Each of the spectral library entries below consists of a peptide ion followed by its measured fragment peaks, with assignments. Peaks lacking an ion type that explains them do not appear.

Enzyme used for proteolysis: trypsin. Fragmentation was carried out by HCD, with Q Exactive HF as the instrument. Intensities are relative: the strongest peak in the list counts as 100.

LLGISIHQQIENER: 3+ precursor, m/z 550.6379
110.07: 29% (imm. H)
143.12: 25% (int LG-CO)
158.09: 4% (y1-NH3)
171.11: 15% (int LG)
173.13: 10% (int IS-CO)
175.12: 28% (y1)
199.18: 100% (a2)
201.12: 11% (int IS)
215.14: 7% (int IE-CO)
227.18: 24% (b2)
240.14: 11% (int GIS-H2O)
243.13: 8% (int IE)
251.15: 4% (int IH)
258.15: 23% (int GIS)
266.12: 7% (int HQ)
284.20: 9% (b3)
338.18: 7% (int SIH)
418.20: 10% (y3)
518.74: 5% (y8-NH3²⁺)
527.26: 56% (y8²⁺)
547.25: 16% (y4)
583.80: 7% (y9²⁺)
618.80: 5% (y10-NH3²⁺)
627.31: 25% (y10²⁺)
660.33: 18% (y5)
683.86: 8% (y11²⁺)
703.86: 9% (y12-NH3²⁺)
712.37: 61% (y12²⁺)
760.40: 4% (y13-NH3²⁺)
768.91: 19% (y13²⁺)
770.38: 6% (y6-H2O)
771.37: 4% (y6-NH3)
788.39: 37% (y6)
898.44: 7% (y7-H2O)
899.43: 11% (y7-NH3)
916.45: 67% (y7)
1036.49: 5% (y8-NH3)
1053.51: 59% (y8)
1166.59: 5% (y9)
1253.62: 10% (y10)
Probability: 99%

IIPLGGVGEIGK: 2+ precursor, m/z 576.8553
129.10: 11% (y1-H2O)
130.09: 3% (y1-NH3)
143.12: 7% (int LG-CO)
147.11: 11% (y1)
159.08: 3% (int GE-CO)
171.11: 3% (int LG)
183.15: 79% (int IP-CO)
186.12: 6% (y2-H2O)
187.07: 2% (int GE)
187.11: 2% (y2-NH3)
199.18: 60% (a2)
204.13: 14% (y2)
211.14: 28% (int IP)
214.12: 2% (int GGV)
227.18: 14% (b2)
228.14: 2% (int LGG)
268.17: 6% (int PLG)
286.14: 2% (int VGE)
299.21: 2% (y3-H2O)
300.16: 2% (int GEI)
317.22: 11% (y3)
325.19: 4% (int PLGG)
424.25: 5% (int PLGGV)
463.77: 54% (y10²⁺)
485.27: 5% (y5-H2O)
503.28: 16% (y5)
602.35: 4% (y6)
659.37: 10% (y7)
698.39: 2% (y8-H2O)
716.39: 100% (y8)
829.48: 44% (y9)
908.52: 2% (y10-H2O)
926.53: 51% (y10)
Probability: 99%

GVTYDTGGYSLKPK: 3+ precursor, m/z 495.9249
129.10: 100% (a2)
130.09: 4% (y1-NH3)
136.08: 42% (imm. Y)
147.11: 10% (y1)
157.10: 26% (b2)
159.08: 4% (int TG)
173.13: 6% (int VT-CO)
183.11: 3% (int VT-H2O)
189.09: 9% (int DT-CO)
199.07: 4% (int DT-H2O)
201.12: 5% (int VT)
216.10: 3% (int TGG)
217.08: 8% (int DT)
226.16: 9% (y2-H2O)
233.09: 3% (int YS-H2O)
237.12: 82% (int TY-CO)
240.14: 5% (b3-H2O)
242.19: 7% (int LK)
244.17: 36% (y2)
251.10: 6% (int YS)
258.15: 7% (b3)
265.12: 11% (int TY)
279.10: 11% (int YD)
286.69: 3% (y5²⁺)
308.12: 2% (int GYS)
329.22: 3% (int SLK)
331.12: 3% (int DTGG)
368.22: 3% (y6²⁺)
372.26: 13% (y3)
380.15: 9% (int TYD)
425.24: 5% (y8²⁺)
475.77: 7% (y9²⁺)
485.35: 6% (y4)
524.28: 3% (y10-H2O²⁺)
524.78: 5% (y10-NH3²⁺)
533.28: 8% (y10²⁺)
572.38: 22% (y5)
606.31: 3% (y11-NH3²⁺)
614.81: 6% (y11²⁺)
665.34: 3% (y12²⁺)
676.29: 4% (b7-H2O)
694.32: 2% (b7)
733.31: 5% (b8-H2O)
735.45: 5% (y6)
792.46: 9% (y7)
849.48: 24% (y8)
950.53: 15% (y9)
1047.55: 3% (y10-H2O)
1065.56: 23% (y10)
Probability: 99%

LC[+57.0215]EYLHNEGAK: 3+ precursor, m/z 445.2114
110.07: 49% (imm. H)
129.10: 53% (y1-H2O)
130.09: 33% (y1-NH3)
133.04: 23% (imm. C(cam))
136.08: 49% (imm. Y)
147.11: 52% (y1)
201.13: 9% (y2-NH3)
218.15: 13% (y2)
246.13: 11% (a2)
258.15: 6% (y3-NH3)
274.12: 17% (b2)
275.17: 29% (y3)
328.16: 27% (y6²⁺)
384.70: 15% (y7²⁺)
386.20: 9% (y4-H2O)
404.21: 15% (y4)
414.22: 8% (int YLH)
438.18: 9% (int HNEG)
453.14: 40% (int C[+57.0215]EY)
466.24: 24% (y8²⁺)
501.23: 12% (y5-NH3)
518.26: 74% (y5)
521.75: 30% (y9-H2O²⁺)
530.76: 16% (y9²⁺)
566.22: 6% (b4)
601.77: 8% (y10-H2O²⁺)
602.26: 19% (y10-NH3²⁺)
610.77: 41% (y10²⁺)
637.30: 8% (y6-H2O)
638.29: 9% (y6-NH3)
655.32: 100% (y6)
768.40: 45% (y7)
931.47: 49% (y8)
1060.50: 9% (y9)
Probability: 99%